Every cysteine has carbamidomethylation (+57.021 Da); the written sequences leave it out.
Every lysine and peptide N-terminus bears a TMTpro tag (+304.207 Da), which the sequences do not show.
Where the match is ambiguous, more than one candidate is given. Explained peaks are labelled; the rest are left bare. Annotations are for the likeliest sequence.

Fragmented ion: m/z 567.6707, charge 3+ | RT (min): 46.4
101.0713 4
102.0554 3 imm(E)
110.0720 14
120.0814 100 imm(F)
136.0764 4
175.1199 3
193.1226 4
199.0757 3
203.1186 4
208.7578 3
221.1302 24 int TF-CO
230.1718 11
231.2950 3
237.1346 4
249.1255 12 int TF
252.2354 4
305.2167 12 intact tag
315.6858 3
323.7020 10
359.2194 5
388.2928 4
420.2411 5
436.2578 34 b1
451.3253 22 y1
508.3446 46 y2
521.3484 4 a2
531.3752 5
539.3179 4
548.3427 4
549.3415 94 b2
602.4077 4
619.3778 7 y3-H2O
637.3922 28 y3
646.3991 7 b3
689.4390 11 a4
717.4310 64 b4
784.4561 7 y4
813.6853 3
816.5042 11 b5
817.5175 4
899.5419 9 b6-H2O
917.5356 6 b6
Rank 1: MLPAVTFEGK
Estimated probability: 99%
PTMs: only the fixed ones | Elemental formula: C66[13C]14H131N13[15N]4O20S | Calculated monoisotopic mass: 1699.9828 Da | Share of listed intensity explained: 82% | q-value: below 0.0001 | Source protein: UDP-N-acetylhexosamine pyrophosphorylase-like protein 1 (Uap1l1, Q3TW96) | Taxon: Mus musculus | Order taken from the database: none

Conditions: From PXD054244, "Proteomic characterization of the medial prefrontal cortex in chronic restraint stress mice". organism=Mus musculus. The sample: material: medial prefrontal cortex. Digest: trypsin. Acquired on Orbitrap Fusion Lumos.